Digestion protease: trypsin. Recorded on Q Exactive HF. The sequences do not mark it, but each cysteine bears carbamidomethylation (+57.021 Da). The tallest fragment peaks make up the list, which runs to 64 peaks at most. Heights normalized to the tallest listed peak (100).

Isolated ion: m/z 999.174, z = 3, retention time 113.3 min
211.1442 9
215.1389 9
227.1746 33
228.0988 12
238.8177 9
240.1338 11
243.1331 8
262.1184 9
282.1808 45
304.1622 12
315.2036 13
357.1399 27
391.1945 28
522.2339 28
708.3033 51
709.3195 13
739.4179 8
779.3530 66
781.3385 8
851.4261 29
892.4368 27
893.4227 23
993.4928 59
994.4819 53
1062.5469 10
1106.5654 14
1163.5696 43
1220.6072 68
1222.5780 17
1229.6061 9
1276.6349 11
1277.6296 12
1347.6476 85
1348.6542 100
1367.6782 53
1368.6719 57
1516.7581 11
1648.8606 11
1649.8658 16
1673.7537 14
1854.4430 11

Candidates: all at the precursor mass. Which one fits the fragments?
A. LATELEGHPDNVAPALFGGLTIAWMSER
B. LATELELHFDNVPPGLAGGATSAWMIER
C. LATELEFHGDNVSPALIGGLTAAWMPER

Option: A; peptide: LATELEGHPDNVAPALFGGLTIAWMSER.

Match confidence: 99%
Annotated peaks: 1348.6542 is b(13) iso1, 1347.6476 is b(13), 1220.6072 is y(11), 779.3530 is y(6), 993.4928 is y(8), 1368.6719 is y(12) iso1, 1367.6782 is y(12), 708.3033 is y(5), 282.1808 is internal PAL, 851.4261 is b(8), 391.1945 is y(3), 522.2339 is y(4), 892.4368 is y(7), 1649.8658 is y(15) iso1, 1106.5654 is y(9), 1277.6296 is b(12) iso1, 304.1622 is y(2), 1276.6349 is b(12), 240.1338 is internal APA, 1648.8606 is y(15), 262.1184 is internal FGG, 215.1389 is internal LT, 243.1331 is internal EL